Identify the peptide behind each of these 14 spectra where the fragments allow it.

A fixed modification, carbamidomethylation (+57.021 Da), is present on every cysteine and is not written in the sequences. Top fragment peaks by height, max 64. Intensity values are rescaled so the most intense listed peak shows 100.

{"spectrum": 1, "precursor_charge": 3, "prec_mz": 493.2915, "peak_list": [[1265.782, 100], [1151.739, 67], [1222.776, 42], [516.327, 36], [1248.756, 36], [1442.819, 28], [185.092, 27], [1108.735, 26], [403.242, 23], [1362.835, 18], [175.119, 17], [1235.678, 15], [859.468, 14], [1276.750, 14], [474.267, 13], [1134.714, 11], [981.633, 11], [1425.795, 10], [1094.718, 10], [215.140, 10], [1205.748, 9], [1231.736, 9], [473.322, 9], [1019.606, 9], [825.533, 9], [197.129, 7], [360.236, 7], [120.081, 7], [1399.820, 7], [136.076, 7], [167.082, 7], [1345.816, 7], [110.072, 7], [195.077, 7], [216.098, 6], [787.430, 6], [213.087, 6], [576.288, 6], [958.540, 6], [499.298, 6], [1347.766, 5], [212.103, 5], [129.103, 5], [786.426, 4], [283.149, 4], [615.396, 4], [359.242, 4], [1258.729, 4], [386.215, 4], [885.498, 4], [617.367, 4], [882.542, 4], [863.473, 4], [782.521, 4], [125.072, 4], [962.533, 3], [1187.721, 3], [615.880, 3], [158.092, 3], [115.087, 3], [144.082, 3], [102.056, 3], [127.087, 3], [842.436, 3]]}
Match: DPNGIRPLVLGK[Carbamyl]R (prob. 70%)
Measured neutral mass: 1476.853 Da
Ions assigned:
y1-NH3	158.09
y1	175.12
a2	185.09
b2-H2O	195.08
internal-PN	212.10
b2	213.09
y3-NH3	386.22
y3	403.24
y4-NH3	499.30
y4	516.33
y5	615.40
y7	825.53
b8	863.47
y8	981.63
y9	1094.72
y10-NH3	1134.71
y10	1151.74
y11-NH3	1248.76
y11	1265.78
y12-NH3	1345.82
y12	1362.84

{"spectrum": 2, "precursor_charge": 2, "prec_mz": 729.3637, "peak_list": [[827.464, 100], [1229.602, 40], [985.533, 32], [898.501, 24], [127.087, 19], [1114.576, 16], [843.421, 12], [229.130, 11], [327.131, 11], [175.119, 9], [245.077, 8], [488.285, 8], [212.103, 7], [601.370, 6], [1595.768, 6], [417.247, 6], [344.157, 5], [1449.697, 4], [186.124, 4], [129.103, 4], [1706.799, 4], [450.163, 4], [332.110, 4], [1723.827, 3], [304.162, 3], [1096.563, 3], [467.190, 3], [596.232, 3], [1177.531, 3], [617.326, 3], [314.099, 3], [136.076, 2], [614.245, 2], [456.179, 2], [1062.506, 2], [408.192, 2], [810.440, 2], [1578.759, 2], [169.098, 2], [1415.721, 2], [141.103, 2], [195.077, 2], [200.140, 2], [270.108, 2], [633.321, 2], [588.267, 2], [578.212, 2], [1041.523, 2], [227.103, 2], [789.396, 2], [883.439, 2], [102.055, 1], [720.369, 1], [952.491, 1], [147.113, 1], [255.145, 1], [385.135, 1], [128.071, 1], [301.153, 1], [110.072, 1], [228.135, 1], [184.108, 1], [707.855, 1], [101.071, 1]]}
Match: GK[Carbamyl]DESAPELALER (prob. 85%)
Bonds covered: 10 of 12
Measured neutral mass: 1456.713 Da
Residues whose order the peaks leave open: G1-K2, P7-E8
Ions assigned:
imm(E)	102.06
internal-AP-CO	141.10
internal-AP	169.10
y1	175.12
b2-NH3	212.10
internal-PE	227.10
b2	229.13
internal-DE	245.08
y2	304.16
internal-DES-H2O	314.10
b3-NH3	327.13
internal-DES	332.11
b3	344.16
y3	417.25
b4-NH3	456.18
y4	488.29
y5	601.37
b6-NH3	614.25
precursor-H2O(2+)	720.37
y7-NH3	810.44
y7	827.46
y8	898.50
y9	985.53
y10-H2O	1096.56
y10	1114.58
y11	1229.60

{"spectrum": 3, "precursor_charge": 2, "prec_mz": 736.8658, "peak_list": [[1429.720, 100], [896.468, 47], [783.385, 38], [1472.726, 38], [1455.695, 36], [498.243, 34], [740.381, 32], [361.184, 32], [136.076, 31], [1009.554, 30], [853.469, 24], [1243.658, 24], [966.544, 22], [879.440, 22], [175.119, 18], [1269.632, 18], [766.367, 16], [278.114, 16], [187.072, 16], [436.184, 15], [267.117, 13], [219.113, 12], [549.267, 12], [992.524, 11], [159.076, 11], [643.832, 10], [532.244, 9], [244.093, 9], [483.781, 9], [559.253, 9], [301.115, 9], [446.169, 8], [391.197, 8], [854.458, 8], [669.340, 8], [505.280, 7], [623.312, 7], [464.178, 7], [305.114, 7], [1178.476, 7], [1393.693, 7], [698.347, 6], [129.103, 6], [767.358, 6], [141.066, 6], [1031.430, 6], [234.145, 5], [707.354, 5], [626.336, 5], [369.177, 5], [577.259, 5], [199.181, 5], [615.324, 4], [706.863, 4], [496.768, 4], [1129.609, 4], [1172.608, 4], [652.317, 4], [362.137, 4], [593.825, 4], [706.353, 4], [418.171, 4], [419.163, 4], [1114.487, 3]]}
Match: GEGGYLLNK[Carbamyl]HGER (prob. 90%)
Bonds covered: 10 of 12
Measured neutral mass: 1471.717 Da
Residues whose order the peaks leave open: G1-E2, G11-E12
Ions assigned:
imm(Y)	136.08
a2	159.08
y1	175.12
b2	187.07
b3	244.09
internal-GGY	278.11
b4	301.12
y3	361.18
internal-GGYL	391.20
a5	436.18
b5-H2O	446.17
b5	464.18
y8-NH3(2+)	496.77
y4	498.24
y8(2+)	505.28
a6	549.27
b6-H2O	559.25
b6	577.26
y10(2+)	615.32
y11(2+)	643.83
y5-NH3	652.32
y5	669.34
y6-NH3	766.37
y6	783.39
y7-NH3	879.44
y7	896.47
y8-NH3	992.52
y8	1009.55
y9	1172.61
y11-NH3	1269.63
precursor	1472.73

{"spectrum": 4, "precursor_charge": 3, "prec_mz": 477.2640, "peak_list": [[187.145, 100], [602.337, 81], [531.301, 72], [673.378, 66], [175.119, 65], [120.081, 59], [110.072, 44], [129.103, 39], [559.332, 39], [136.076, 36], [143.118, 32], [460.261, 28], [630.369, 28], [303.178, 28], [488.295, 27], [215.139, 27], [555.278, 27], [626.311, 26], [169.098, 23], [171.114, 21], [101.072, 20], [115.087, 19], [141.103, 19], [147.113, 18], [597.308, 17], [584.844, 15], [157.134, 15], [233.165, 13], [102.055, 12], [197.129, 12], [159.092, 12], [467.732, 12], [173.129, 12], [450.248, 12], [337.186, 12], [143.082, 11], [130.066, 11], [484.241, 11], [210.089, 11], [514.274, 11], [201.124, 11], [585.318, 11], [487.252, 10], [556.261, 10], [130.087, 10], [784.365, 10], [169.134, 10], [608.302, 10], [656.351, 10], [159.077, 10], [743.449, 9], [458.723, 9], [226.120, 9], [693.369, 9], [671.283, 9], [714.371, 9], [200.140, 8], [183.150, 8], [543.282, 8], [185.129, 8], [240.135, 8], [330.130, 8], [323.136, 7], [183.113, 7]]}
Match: TLEAASALAAANK[Carbamyl]R (prob. 40%)
Measured neutral mass: 1428.770 Da
Ions assigned:
imm(E)	102.06
internal-AA-CO	115.09
internal-AA	143.08
internal-AL-CO	157.13
internal-AS	159.08
y1	175.12
internal-AL	185.13
a2	187.15
b2-H2O	197.13
b2	215.14
y3	460.26
y4-NH3	514.27
y4	531.30
b6-H2O	555.28
y5-NH3	585.32
y5	602.34
b7-H2O	626.31
y6-NH3	656.35
y6	673.38

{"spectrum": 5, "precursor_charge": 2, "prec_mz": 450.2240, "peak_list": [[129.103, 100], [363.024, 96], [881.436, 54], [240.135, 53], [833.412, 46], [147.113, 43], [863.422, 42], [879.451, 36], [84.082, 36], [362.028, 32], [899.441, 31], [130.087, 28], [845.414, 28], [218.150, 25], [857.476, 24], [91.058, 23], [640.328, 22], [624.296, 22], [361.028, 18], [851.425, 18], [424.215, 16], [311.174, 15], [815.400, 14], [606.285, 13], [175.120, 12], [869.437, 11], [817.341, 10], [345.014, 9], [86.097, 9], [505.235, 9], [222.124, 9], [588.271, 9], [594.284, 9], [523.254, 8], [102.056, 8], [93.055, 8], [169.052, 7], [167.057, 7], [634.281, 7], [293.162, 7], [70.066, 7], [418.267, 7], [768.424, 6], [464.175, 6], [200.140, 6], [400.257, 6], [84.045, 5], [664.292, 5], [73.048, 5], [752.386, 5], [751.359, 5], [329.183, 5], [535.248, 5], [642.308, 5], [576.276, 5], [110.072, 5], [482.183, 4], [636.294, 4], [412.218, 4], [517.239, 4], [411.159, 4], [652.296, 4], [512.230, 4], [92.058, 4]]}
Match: EKAESLAK plus an aluminium ion in place of three protons (+23.958 Da), site not determined (prob. 90%)
Measured neutral mass: 898.433 Da
Ions assigned:
imm(E-H2O)	84.05
imm(K-NH3)	84.08
imm(L/I)	86.10
a1	102.06
y1-H2O	129.10
y1-NH3	130.09
y1	147.11
y2-H2O	200.14
y2	218.15
b2-H2O	240.14
b3-H2O	311.17
b3	329.18
y4-H2O	400.26
y4	418.27
b4-H2O	464.18
b4	482.18
y6-H2O	624.30
y6	642.31
b6-H2O	664.29
y7-H2O	752.39
precursor	899.44

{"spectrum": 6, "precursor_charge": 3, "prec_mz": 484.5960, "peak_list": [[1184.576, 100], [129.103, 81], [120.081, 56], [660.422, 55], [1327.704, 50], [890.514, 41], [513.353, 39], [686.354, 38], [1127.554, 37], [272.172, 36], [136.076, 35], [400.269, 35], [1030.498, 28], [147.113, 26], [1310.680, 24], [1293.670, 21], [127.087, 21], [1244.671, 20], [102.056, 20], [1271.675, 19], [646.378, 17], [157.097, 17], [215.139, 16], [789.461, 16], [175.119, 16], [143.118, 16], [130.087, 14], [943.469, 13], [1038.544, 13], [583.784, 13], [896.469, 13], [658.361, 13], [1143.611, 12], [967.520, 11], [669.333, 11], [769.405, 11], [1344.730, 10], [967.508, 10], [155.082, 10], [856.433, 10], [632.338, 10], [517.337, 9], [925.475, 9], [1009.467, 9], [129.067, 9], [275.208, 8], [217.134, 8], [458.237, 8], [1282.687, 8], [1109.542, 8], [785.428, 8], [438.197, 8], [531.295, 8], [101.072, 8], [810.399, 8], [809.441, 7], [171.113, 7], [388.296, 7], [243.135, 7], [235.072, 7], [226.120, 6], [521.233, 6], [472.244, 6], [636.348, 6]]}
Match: LEK[Carbamyl]AASYEEIKK (prob. 65%); alternatively [Carbamyl]-LEKAASYEEIKK (prob. 25%)
Positional isomers that this scan does not fully resolve.
Measured neutral mass: 1450.766 Da
Ions assigned (best match):
imm(E)	102.06
y1-H2O	129.10
y1-NH3	130.09
imm(Y)	136.08
y1	147.11
a2	215.14
b2	243.14
y2	275.21
y3	388.30
y4	517.34
y5	646.38
y6	809.44
y7	896.47
y8	967.51
y9	1038.54

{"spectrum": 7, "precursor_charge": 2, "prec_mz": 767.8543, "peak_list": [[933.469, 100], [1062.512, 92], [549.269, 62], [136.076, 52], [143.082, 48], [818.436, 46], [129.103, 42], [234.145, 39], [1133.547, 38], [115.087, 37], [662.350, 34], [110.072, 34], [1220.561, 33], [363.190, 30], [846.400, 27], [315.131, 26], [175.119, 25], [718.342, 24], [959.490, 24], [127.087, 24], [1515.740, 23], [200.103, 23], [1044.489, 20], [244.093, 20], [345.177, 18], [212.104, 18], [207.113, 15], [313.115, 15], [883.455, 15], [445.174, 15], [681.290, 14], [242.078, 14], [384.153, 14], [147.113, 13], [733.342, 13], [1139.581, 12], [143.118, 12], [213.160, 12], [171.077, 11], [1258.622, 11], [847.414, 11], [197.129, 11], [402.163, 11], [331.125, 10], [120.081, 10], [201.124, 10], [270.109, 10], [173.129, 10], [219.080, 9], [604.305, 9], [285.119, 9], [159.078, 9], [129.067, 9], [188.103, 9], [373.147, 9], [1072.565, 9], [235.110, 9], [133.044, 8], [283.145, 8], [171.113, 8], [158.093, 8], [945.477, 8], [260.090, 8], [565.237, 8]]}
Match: AAGDSAEN[Deamidated]GVLWESK (prob. 99%)
Bonds covered: 12 of 14
Measured neutral mass: 1533.694 Da
Residues whose order the peaks leave open: G9-V10
Ions assigned:
a2	115.09
internal-AG	129.07
y1-H2O	129.10
b2	143.08
y1	147.11
internal-SA	159.08
b3	200.10
internal-VL	213.16
y2	234.15
internal-GDS-H2O	242.08
internal-AGD	244.09
internal-GDS	260.09
b4	315.13
internal-AGDS	331.13
y3-H2O	345.18
y3	363.19
b5-H2O	384.15
b5	402.16
y4	549.27
y5	662.35
y7	818.44
y8	933.47
y9	1062.51
y10	1133.55

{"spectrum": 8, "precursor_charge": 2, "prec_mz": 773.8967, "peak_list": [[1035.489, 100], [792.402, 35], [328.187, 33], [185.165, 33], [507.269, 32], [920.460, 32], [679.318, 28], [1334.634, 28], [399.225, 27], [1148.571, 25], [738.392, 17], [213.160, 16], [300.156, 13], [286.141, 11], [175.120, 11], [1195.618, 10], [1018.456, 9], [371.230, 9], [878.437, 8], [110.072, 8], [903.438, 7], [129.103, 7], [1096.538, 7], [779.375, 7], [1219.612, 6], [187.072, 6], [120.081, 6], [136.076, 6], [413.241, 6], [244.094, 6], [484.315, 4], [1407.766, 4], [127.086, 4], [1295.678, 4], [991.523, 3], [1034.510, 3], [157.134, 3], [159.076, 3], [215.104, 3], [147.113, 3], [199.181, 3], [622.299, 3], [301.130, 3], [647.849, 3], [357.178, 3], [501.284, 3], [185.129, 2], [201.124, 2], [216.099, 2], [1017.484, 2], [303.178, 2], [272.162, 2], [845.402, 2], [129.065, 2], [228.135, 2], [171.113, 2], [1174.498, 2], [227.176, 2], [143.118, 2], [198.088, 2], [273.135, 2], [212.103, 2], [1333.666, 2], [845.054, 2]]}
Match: LVDAIN[Deamidated]QLGDGFQR (prob. 99%)
Bonds covered: 11 of 13
Measured neutral mass: 1545.779 Da
Residues whose order the peaks leave open: L1-V2, G11-F12
Ions assigned:
imm(F)	120.08
internal-LG-CO	143.12
internal-AI-CO	157.13
internal-DA-CO	159.08
internal-LG	171.11
y1	175.12
internal-AI	185.13
a2	185.17
internal-DA	187.07
b2	213.16
internal-VD	215.10
internal-N[Deamidated]Q-CO	216.10
internal-N[Deamidated]Q	244.09
internal-VDA	286.14
internal-DAI	300.16
y2	303.18
b3	328.19
internal-IN[Deamidated]Q	357.18
a4	371.23
b4	399.23
y4	507.27
y5	622.30
y6	679.32
y7	792.40
y8-NH3	903.44
y8	920.46
y9-H2O	1017.48
y9-NH3	1018.46
y9	1035.49
y10	1148.57
y11	1219.61
y12	1334.63

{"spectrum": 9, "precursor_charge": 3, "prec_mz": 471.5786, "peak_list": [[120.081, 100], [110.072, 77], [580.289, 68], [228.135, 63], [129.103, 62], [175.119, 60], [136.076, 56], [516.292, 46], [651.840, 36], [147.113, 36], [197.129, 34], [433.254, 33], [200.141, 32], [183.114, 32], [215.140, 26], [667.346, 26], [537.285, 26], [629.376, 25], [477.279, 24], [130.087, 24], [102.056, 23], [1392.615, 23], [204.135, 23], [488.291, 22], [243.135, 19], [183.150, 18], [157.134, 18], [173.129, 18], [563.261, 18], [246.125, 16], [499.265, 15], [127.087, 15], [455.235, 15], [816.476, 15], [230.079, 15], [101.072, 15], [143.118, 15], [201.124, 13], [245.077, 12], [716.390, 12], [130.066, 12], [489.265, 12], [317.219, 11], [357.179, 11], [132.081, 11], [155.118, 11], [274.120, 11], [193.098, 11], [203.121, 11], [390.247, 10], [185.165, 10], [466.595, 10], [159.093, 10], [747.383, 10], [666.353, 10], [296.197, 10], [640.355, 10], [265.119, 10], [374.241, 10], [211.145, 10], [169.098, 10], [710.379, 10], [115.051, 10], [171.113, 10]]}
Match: LNLEYTVM[Oxidation]SK[Carbamyl]R (prob. 40%)
Measured neutral mass: 1411.714 Da
Ions assigned:
imm(E)	102.06
imm(Y)	136.08
y1	175.12
a2	200.14
b2	228.14
internal-NLE	357.18
y3	433.25
y4-CH4SO	516.29
y4-NH3	563.26
y4	580.29

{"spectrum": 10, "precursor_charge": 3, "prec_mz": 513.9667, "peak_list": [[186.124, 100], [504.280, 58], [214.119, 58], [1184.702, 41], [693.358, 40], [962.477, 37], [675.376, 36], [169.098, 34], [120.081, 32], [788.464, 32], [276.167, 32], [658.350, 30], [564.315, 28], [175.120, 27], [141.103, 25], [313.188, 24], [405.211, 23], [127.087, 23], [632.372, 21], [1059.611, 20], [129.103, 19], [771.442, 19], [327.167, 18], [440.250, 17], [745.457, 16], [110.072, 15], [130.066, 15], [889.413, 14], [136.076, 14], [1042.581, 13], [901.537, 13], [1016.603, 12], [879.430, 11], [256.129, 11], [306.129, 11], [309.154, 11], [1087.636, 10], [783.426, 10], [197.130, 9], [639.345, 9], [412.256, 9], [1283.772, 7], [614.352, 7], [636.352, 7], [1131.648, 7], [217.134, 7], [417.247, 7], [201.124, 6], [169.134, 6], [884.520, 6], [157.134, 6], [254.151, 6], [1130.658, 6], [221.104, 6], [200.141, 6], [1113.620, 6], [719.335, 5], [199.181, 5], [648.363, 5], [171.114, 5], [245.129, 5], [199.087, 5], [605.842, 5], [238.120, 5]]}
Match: NVVPASALLK[Carbamyl]VETR (prob. 90%)
Bonds covered: 11 of 13
Measured neutral mass: 1538.878 Da
Residues whose order the peaks leave open: N1-V2, S6-A7
Ions assigned:
internal-PA-CO	141.10
internal-PA	169.10
internal-VP-CO	169.13
y1	175.12
a2	186.12
internal-VP	197.13
b2	214.12
internal-PAS-H2O	238.12
internal-PAS	256.13
y2	276.17
b3	313.19
internal-PASA	327.17
y3	405.21
internal-PASAL	440.25
y4	504.28
y11-NH3(2+)	605.84
y11(2+)	614.35
b7	639.35
y5-NH3	658.35
y5	675.38
y6-NH3	771.44
y6	788.46
y7-NH3	884.52
y7	901.54
y9-NH3	1042.58
y9	1059.61
y10-NH3	1113.62
y10	1130.66

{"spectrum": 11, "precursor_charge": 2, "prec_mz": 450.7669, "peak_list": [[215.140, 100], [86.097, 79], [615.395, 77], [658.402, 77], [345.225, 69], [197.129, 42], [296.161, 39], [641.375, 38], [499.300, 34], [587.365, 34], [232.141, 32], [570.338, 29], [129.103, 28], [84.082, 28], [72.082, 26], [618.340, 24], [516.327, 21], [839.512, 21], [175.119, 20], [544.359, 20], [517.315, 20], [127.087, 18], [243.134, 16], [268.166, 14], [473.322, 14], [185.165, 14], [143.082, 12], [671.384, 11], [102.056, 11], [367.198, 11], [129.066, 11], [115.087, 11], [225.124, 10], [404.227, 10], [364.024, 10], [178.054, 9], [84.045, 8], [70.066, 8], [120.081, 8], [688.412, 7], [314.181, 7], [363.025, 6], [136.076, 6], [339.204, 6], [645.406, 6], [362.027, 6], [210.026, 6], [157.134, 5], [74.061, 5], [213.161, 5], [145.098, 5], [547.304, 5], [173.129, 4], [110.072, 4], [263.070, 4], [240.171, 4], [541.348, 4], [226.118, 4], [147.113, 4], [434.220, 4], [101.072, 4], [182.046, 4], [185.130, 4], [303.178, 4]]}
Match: EIAAK[Carbamyl]LGR (prob. 90%)
Bonds covered: 6 of 7
Measured neutral mass: 899.519 Da
Residues whose order the peaks leave open: E1-I2
Ions assigned:
imm(E-H2O)	84.05
imm(L/I)	86.10
a1	102.06
internal-AA-CO	115.09
internal-AA	143.08
internal-IA-CO	157.13
y1	175.12
internal-IA	185.13
a2	215.14
b2-H2O	225.12
y2	232.14
b2	243.13
b3-H2O	296.16
internal-AAK[Carbamyl]	314.18
y3	345.23
b4-H2O	367.20
y4-NH3	499.30
y4	516.33
y5-NH3	570.34
y5	587.37
y6-NH3	641.38
y6	658.40

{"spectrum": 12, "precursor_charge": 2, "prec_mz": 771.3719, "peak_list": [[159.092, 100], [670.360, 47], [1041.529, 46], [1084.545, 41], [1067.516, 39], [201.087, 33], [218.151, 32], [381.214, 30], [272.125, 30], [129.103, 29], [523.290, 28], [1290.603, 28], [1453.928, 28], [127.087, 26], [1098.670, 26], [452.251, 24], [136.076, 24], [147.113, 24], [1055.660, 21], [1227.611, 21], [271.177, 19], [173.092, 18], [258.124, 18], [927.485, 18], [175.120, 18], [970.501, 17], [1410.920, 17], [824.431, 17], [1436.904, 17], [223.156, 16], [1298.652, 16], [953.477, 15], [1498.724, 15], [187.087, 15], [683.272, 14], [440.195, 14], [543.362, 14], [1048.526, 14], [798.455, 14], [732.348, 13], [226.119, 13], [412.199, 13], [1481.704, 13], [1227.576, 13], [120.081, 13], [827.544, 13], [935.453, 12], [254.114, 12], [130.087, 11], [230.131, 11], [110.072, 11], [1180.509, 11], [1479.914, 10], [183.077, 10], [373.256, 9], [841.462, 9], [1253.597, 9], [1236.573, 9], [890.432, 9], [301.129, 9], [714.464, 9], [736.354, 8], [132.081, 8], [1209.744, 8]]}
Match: EAAWNEK[Carbamyl]FAAYAK (prob. 90%)
Bonds covered: 11 of 12
Measured neutral mass: 1540.729 Da
Residues whose order the peaks leave open: E1-A2
Ions assigned:
imm(F)	120.08
y1-H2O	129.10
y1-NH3	130.09
imm(Y)	136.08
y1	147.11
imm(W)	159.09
a2	173.09
b2-H2O	183.08
b2	201.09
y2	218.15
internal-AW-CO	230.13
b3-H2O	254.11
internal-AW	258.12
b3	272.13
internal-WN	301.13
y3	381.21
b4-H2O	440.20
y4	452.25
y5	523.29
y6	670.36
y7-NH3	824.43
y7	841.46
y8-NH3	953.48
y8	970.50
y9-NH3	1067.52
y9	1084.55
y10-NH3	1253.60

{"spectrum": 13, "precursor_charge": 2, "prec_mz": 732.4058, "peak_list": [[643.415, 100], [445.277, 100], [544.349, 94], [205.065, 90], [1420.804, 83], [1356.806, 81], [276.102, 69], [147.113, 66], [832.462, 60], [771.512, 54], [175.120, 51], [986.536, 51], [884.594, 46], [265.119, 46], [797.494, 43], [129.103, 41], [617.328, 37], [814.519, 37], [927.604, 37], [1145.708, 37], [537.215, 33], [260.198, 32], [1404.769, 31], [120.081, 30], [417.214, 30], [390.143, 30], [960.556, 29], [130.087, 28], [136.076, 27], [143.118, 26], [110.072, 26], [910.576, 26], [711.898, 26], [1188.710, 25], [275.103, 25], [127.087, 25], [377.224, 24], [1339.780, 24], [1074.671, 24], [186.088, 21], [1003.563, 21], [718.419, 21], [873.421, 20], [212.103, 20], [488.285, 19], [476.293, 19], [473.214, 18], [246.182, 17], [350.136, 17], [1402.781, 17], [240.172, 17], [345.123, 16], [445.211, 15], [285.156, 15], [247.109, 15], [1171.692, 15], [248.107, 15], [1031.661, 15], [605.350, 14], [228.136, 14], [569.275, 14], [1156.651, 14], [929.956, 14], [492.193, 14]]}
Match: M[Oxidation]GANFLK[Carbamyl]VVGQIK (prob. 90%)
Bonds covered: 10 of 12
Measured neutral mass: 1462.797 Da
Residues whose order the peaks leave open: M1-G2, G10-Q11
Ions assigned:
imm(F)	120.08
y1-H2O	129.10
y1-NH3	130.09
y1	147.11
internal-AN	186.09
b2	205.07
b3-CH4SO	212.10
a3	248.11
y2	260.20
b3	276.10
internal-VGQ	285.16
b4	390.14
y4	445.28
b5-CH4SO	473.21
b5	537.22
y5	544.35
y6	643.42
y7-NH3	797.49
y7	814.52
y8-NH3	910.58
y8	927.60
y9	1074.67
y10-NH3	1171.69
y10	1188.71

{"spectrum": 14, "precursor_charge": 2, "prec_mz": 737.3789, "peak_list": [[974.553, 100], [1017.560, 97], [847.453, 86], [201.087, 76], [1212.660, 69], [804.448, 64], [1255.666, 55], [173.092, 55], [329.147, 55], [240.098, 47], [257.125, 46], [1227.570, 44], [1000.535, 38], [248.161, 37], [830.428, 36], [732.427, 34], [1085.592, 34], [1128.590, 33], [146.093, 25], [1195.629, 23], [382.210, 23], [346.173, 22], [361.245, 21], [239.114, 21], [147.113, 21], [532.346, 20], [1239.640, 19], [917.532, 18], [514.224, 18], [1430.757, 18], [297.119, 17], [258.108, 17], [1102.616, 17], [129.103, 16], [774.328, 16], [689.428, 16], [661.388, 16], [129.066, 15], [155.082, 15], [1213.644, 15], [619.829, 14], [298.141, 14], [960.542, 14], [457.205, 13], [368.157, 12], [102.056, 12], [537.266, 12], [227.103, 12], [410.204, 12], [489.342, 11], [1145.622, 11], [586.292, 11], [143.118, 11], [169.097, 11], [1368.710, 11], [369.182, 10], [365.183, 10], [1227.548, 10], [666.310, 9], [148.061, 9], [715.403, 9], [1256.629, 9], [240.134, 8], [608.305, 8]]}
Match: AEQQGIDAEK[Carbamyl]LTK (prob. 90%)
Bonds covered: 11 of 12
Measured neutral mass: 1472.743 Da
Residues whose order the peaks leave open: A1-E2
Ions assigned:
imm(E)	102.06
y1-H2O	129.10
y1	147.11
a2	173.09
b2	201.09
internal-EQ-H2O	240.10
y2	248.16
internal-QQ	257.13
internal-EQ	258.11
b3	329.15
y3	361.25
b4	457.21
b5	514.22
y4	532.35
y5	661.39
y6-NH3	715.40
y6	732.43
y7-NH3	830.43
y7	847.45
y8	960.54
y9-NH3	1000.54
y9	1017.56
y10-NH3	1128.59
y10	1145.62
y11-H2O	1255.67

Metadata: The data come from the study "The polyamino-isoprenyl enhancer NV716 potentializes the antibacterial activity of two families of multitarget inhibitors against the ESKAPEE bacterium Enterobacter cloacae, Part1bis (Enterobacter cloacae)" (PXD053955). Sample source (organism): Enterobacter cloacae. The peptides result from digestion with trypsin. Data acquired on Q Exactive Plus. Charge deconvolution was applied to those fragments whose charge was readable.